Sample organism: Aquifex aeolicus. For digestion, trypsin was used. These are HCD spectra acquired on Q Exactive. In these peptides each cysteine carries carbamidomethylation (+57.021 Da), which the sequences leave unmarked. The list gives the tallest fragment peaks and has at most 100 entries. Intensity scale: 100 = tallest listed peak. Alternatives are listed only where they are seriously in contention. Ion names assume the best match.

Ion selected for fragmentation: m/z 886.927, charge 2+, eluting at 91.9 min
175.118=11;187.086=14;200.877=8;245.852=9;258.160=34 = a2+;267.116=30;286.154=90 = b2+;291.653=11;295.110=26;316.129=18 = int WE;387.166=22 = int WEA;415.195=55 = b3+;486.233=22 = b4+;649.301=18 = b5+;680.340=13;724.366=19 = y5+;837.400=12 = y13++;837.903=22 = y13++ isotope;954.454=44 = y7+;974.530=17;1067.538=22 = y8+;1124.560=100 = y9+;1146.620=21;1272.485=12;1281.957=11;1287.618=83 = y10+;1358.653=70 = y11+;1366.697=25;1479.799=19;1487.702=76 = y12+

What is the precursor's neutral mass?
Evaluating 2 × (m/z − 1.00728) gives 1771.839 Da.

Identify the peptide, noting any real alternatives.
VWEAYGLTEEEYRK
Confidence in the match: confident
Could also be: none in contention

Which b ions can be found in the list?
b2, b3, b4 and b5.

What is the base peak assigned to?
m/z 1124.560 represents y9+, namely the last 9 residues (GLTEEEYRK), charge 1+.

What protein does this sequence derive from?
Phosphoribosylformylglycinamidine synthase subunit PurL (purL, O67691), residues 4 to 17.

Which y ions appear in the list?
y5, y7, y8, y9, y10, y11, y12 and y13.